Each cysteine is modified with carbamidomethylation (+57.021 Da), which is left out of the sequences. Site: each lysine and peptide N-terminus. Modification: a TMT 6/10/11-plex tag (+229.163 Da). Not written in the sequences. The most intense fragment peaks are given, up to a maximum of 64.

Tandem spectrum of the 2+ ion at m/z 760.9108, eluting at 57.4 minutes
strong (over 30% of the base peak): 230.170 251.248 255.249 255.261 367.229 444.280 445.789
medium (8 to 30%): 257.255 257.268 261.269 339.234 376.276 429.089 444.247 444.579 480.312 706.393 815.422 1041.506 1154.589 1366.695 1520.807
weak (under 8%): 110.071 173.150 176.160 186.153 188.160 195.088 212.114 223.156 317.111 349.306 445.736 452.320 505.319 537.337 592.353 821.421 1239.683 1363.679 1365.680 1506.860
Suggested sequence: HIGYDNSEK - 0.99
Mods: only the fixed ones | Chemical formula: C61[13C]8H107N15[15N]2O21 | Theoretical neutral mass: 1519.8037 Da | Mass error: +2.2 ppm | Intensity explained: 36% | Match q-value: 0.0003 | Protein: S-adenosylmethionine synthase (A0A3Q2E5V5) | Measured neutral mass: 1519.807 Da | Stretches of unproven order: none
Peak annotations:
- imm. H, 110.071
- intact tag, 230.170
- int DNS, 317.111
- a1, 339.234
- b1, 367.229
- y1, 376.276
- a2, 452.320
- b2, 480.312
- y2, 505.319
- b3, 537.337
- y3, 592.353
- y4, 706.393
- b5, 815.422
- y5, 821.421
- y7, 1041.506
- y8, 1154.589
- precursor, 1520.807

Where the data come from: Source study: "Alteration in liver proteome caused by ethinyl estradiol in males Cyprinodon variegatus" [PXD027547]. Taxonomy: Cyprinodon variegatus. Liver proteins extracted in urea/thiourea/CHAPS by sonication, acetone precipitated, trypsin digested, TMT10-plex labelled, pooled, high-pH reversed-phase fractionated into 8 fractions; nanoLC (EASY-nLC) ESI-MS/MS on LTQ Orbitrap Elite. Conditions of this sample: run type: fraction series; material: liver; sex: male; TMT mix: 5 ethinyl estradiol 100 ng/L pools and 5 solvent control (DMSO) pools; time: 7 days exposure. The sample was digested using trypsin. Instrument = LTQ Orbitrap Elite.